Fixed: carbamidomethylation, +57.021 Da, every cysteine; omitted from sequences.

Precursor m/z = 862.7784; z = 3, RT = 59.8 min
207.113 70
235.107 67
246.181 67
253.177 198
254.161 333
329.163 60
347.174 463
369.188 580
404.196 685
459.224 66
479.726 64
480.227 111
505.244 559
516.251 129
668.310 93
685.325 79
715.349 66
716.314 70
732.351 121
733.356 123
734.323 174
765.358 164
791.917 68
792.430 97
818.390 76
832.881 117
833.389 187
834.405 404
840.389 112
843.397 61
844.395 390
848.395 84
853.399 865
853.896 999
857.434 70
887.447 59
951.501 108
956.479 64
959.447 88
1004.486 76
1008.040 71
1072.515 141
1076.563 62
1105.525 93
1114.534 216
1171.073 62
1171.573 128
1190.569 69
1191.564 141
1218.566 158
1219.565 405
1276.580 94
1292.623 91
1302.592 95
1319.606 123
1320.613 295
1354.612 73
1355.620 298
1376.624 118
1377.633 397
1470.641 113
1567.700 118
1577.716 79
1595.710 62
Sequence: AYAEHLKNTGRVELPSWCDLVK (good, 90%)
Formula: C115H180N32O34S
Precursor mass error: +2.8 ppm
Cleavages seen: 8 of 21
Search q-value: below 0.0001
Protein match: 40S ribosomal protein S19 (Esi_0187_0055, D7FP92)
Location: 22-43
Protein's organism: Ectocarpus siliculosus
Labelled peaks:
207.113 70 a2
235.107 67 b2
246.181 67 y2
253.177 198 ?
254.161 333 ?
329.163 60 ?
347.174 463 ?
369.188 580 ?
404.196 685 ?
459.224 66 ?
479.726 64 ?
480.227 111 ?
505.244 559 ?
516.251 129 ?
668.310 93 ?
685.325 79 b6
715.349 66 ?
716.314 70 ?
732.351 121 ?
733.356 123 ?
734.323 174 ?
765.358 164 ?
791.917 68 b14 2+
792.430 97 ?
818.390 76 ?
832.881 117 ?
833.389 187 ?
834.405 404 ?
840.389 112 ?
843.397 61 ?
844.395 390 ?
848.395 84 ?
853.399 865 ?
853.896 999 ?
857.434 70 ?
887.447 59 y15 2+
951.501 108 y16 2+
956.479 64 ?
959.447 88 ?
1004.486 76 y8
1008.040 71 y17 2+
1072.515 141 ?
1076.563 62 y18 2+
1105.525 93 b19-H2O 2+
1114.534 216 b19 2+
1171.073 62 b20 2+
1171.573 128 b20 2+ iso1
1190.569 69 ?
1191.564 141 ?
1218.566 158 ?
1219.565 405 ?
1276.580 94 ?
1292.623 91 ?
1302.592 95 ?
1319.606 123 ?
1320.613 295 ?
1354.612 73 ?
1355.620 298 ?
1376.624 118 ?
1377.633 397 ?
1470.641 113 ?
1567.700 118 ?
1577.716 79 ?
1595.710 62 ?

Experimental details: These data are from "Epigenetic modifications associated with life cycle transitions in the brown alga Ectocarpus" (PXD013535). Organism(s): Ectocarpus siliculosus. Sample conditions: strain: Ec32; material: histones from isolated nuclei; extract: acid-extracted histones, SDS-PAGE gel band, protease digest. The proteins were cleaved with trypsin. Run on Q Exactive HF-X, fragmented with HCD.